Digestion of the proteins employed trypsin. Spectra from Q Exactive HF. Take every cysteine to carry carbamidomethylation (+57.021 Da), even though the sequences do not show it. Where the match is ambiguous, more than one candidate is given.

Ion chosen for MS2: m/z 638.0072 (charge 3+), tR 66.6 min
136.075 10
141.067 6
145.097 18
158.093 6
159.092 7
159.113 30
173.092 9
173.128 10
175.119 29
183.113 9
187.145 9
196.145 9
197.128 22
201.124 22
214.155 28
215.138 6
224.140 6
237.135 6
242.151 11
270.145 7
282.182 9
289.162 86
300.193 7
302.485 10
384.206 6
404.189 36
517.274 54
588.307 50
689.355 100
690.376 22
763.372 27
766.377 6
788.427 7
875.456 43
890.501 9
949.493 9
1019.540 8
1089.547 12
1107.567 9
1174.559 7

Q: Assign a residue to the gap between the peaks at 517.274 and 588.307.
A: The residue mass of alanine (A) is 71.037, which matches the gap of 71.033.

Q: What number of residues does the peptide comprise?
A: 19 residues long.

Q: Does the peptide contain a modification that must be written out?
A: No, nothing to report.

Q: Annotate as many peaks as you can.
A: 689.355 -> y7, 289.162 -> y3, 517.274 -> y5, 588.307 -> y6, 875.456 -> y9, 404.189 -> y4, 175.119 -> y1, 214.155 -> a2, 201.124 -> internal VT, 145.097 -> internal TA-CO, 242.151 -> b2, 173.128 -> internal VT-CO, 1107.567 -> b11-NH3, 173.092 -> internal TA, 949.493 -> b9-NH3, 183.113 -> internal VT-H2O, 1019.540 -> b10-H2O, 788.427 -> y8, 384.206 -> internal VFH, 158.093 -> y1-NH3, 224.140 -> b2-H2O

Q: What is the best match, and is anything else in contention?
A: QLVFHLGNGASVTAIDGGR [probable, 85%] or QIVFHLGNGASVTAIDGGR [outside chance, 10%]
Mass alone cannot separate the I and L versions.

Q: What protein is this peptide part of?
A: Acetate kinase (NMQ05_13995, A0ACD4B3E9, Microbacterium maritypicum), residues 214 to 232; number of other genes with the same peptide: 1.

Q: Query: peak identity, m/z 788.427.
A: m/z 788.427 is y8: the last 8 residues (VTAIDGGR), charge 1+.

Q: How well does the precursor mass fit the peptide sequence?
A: Since the calculated m/z is 638.0060, the error works out to +1.8 ppm.

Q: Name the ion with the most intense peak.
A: Ion y7 is the peak at m/z 689.355: the last 7 residues (TAIDGGR), charge 1+.